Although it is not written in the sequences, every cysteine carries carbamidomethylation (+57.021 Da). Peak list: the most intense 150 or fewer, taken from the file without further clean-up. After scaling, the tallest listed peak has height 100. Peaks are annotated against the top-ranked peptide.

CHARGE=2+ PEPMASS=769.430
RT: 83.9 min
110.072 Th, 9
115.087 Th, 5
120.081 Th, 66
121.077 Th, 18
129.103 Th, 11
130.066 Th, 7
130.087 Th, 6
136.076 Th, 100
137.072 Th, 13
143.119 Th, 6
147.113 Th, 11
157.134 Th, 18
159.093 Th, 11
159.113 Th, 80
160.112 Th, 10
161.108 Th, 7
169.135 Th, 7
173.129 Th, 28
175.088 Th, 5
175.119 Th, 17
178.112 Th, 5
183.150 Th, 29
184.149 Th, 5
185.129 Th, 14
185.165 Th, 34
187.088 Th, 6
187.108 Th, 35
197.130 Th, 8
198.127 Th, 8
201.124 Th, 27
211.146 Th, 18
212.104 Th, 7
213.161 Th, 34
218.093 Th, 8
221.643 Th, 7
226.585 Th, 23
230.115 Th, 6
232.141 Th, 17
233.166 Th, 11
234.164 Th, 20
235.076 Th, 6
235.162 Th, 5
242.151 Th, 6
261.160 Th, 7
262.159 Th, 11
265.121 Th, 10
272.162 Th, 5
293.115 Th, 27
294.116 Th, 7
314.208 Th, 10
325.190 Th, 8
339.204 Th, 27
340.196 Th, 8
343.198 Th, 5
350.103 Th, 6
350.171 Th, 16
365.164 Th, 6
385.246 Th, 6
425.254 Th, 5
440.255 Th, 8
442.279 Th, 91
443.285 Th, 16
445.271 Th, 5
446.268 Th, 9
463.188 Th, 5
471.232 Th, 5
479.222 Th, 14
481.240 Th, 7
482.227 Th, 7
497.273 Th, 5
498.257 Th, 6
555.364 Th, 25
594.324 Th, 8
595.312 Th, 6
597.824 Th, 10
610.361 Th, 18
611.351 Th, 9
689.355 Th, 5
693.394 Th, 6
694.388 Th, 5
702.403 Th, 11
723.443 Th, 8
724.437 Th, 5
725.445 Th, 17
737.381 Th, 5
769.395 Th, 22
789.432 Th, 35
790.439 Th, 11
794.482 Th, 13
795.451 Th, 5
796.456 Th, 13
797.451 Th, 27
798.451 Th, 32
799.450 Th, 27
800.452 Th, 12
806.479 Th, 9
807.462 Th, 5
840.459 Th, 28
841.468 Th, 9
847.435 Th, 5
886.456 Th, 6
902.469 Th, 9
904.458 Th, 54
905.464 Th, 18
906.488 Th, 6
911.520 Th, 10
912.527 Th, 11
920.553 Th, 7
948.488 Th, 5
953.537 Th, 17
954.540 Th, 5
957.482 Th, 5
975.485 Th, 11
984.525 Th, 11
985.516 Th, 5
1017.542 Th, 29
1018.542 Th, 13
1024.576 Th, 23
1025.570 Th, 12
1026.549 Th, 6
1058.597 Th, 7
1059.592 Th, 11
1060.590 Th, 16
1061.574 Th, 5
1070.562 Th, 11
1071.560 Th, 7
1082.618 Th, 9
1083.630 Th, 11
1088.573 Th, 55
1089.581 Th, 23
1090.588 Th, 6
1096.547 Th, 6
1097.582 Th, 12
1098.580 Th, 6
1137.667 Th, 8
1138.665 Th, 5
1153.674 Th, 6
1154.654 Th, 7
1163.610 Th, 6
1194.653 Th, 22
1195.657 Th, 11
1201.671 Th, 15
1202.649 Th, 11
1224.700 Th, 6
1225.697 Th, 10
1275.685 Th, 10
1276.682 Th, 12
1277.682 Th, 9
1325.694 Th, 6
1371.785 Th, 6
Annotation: 147.113 y1 +K, 498.257 y4 +TSY, 611.351 y5 +L, 724.437 y6 +I, 984.525 y8 +EM, 1097.582 y9 +L, 1194.653 y10 +P, 597.824 y10(2+), 1325.694 y11 +M, 213.161 b2 +VI, 129.103 y1-H2O, 130.087 y1-NH3, 481.240 y4-NH3, 594.324 y5-NH3, 185.165 a2, 136.076 Y immonium, 1098.580 y9 isotope, 1195.657 y10 isotope
Putative peptide: VIMPLEMILTSYK
Confidence in the match: probable, 90%
Mods: none
Explained intensity: 15%
Bonds covered: 8 of 12
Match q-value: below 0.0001
Observed mass: 1536.845 Da
Residues the ladder does not order: V1-I2, E6-M7, T10-Y12
Apparently also in the isolation window: SLIAAYLLVLNGYK (2+), giving 201.124 b2, 314.208 b3, 385.246 b4, 693.394 y6, 806.479 y7, 1153.674 y10, 1224.700 y11

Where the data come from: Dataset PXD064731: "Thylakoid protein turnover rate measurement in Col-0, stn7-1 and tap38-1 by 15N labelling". Sample: Arabidopsis thaliana. Sample conditions: strain: Col-0; genotype: wild type; treatment: 15N metabolic labelling. The digest was prepared with trypsin. Instrument: Orbitrap Exploris 240, HCD.